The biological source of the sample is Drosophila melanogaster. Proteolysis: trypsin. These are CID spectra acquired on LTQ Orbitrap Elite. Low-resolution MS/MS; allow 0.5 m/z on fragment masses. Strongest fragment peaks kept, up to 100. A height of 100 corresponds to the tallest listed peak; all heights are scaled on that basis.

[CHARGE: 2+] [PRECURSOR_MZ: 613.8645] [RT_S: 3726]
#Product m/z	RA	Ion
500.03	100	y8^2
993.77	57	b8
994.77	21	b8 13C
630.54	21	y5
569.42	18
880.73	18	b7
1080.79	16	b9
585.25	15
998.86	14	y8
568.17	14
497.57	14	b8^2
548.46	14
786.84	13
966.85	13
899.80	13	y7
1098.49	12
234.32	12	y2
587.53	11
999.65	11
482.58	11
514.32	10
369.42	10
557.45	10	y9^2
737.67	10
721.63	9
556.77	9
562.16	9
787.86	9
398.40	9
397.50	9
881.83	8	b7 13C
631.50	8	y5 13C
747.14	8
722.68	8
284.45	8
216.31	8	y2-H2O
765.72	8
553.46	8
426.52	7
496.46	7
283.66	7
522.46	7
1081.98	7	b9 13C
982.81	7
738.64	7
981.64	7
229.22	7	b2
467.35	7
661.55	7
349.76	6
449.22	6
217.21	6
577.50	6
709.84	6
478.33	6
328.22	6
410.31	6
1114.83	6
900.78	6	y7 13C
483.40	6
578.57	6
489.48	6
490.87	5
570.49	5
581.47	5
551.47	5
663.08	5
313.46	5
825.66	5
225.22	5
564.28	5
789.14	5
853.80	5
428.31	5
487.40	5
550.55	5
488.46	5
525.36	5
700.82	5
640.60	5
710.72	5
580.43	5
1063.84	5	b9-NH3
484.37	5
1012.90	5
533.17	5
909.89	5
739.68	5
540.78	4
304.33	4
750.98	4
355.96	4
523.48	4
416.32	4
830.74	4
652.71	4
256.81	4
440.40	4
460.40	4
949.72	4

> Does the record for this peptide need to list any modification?
No, nothing to report.

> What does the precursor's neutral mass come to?
Result 1225.714 Da; calc: (m/z − 1.00728) × 2.

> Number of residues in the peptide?
Residue count: 10.

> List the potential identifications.
1. LDVLRPWISK | secure

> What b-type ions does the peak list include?
b2, b7, b8 and b9.

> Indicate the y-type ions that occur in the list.
y2, y5, y7, y8 and y9.

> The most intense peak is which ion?
What appears at m/z 500.03 is y8^2, namely the last 8 residues (VLRPWISK), charge 2+.

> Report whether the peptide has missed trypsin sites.
No, none.